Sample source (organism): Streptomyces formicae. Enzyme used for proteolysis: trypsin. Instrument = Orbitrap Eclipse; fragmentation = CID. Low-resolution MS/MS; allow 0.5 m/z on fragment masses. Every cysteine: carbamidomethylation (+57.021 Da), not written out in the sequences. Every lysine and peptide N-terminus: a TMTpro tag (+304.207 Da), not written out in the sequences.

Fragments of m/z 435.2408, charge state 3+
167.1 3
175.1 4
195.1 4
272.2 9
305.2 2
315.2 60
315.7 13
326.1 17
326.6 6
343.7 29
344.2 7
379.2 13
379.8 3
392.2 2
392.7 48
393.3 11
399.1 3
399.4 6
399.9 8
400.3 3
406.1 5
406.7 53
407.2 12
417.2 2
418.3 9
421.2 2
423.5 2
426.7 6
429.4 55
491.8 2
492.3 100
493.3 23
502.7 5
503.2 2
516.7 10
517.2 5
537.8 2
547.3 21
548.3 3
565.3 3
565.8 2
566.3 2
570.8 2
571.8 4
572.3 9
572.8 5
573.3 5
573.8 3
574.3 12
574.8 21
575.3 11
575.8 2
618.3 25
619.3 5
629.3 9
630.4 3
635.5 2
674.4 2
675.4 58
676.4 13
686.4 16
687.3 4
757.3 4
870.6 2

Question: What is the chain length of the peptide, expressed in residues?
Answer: A total of 9 residues.

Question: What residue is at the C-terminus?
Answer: Arginine [R].

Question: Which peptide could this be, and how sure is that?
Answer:
1. ELAGHGYPR | almost certain

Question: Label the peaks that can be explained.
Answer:
y(1)+: 175.1
y(2)+: 272.2
y(5)++: 315.2
y(6)++: 343.7
y(7)++: 379.2
b(5)++: 406.7
y(3)-H2O+: 417.2
prec-H2O+++: 429.4
y(4)+: 492.3
y(4)+ isotope: 493.3
b(7)++: 516.7
b(2)+: 547.3
b(2)+ isotope: 548.3
b(8)++: 565.3
b(3)+: 618.3
b(3)+ isotope: 619.3
y(5)+: 629.3
y(5)+ isotope: 630.4
b(4)+: 675.4
b(4)+ isotope: 676.4
y(6)+: 686.4
y(6)+ isotope: 687.3
y(7)+: 757.3

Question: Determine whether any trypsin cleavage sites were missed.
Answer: No, none.

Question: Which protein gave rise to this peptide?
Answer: 5-methyltetrahydropteroyltriglutamate--homocysteine methyltransferase (metE, A0A291QLD3), residues 691 to 699.

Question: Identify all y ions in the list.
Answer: y1, y2, y4, y5, y6 and y7.